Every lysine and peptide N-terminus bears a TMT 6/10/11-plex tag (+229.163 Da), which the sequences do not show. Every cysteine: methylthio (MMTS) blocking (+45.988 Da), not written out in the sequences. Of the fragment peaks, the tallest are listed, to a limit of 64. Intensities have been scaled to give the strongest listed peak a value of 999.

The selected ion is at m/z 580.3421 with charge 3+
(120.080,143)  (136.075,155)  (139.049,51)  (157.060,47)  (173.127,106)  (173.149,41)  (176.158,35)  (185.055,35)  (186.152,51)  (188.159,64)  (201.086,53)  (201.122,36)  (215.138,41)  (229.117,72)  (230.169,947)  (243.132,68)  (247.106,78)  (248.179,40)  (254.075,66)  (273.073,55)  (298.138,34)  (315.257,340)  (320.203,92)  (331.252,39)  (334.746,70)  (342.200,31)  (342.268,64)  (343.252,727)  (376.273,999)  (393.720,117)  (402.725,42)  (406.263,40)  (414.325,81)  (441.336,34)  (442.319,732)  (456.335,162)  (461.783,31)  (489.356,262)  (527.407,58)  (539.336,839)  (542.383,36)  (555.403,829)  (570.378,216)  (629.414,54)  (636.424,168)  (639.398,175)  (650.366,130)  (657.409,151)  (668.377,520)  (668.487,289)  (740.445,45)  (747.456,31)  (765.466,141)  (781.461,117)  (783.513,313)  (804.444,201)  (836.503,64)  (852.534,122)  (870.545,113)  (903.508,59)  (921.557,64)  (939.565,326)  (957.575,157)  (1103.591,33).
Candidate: LINSM[Oxidation]VAEFLK [0.99]
Modified residues: oxidation on M5
Elemental formula: C74[13C]8H137N15[15N]2O21S
Calculated mass: 1738.0105 Da
Matched intensity: 44%
Cleavages seen: 10 of 10
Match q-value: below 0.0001
Measured neutral mass: 1738.004 Da
Order not shown by the fragments: none
What each peak is: {"120.08": "Imm-F", "230.17": "intact tag", "315.26": "a1", "343.25": "b1", "376.27": "y1", "456.34": "b2", "489.36": "y2", "542.38": "a3", "570.38": "b3", "629.41": "a4", "636.42": "y3", "639.40": "b4-H2O", "657.41": "b4", "740.45": "b5-CH4SO", "747.46": "y4-H2O", "765.47": "y4", "804.44": "b5", "836.50": "y5", "903.51": "b6", "1103.59": "b8"}

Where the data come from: The study's record names Mus musculus and Rattus norvegicus. Proteolysis: trypsin. Instrument: Q Exactive HF.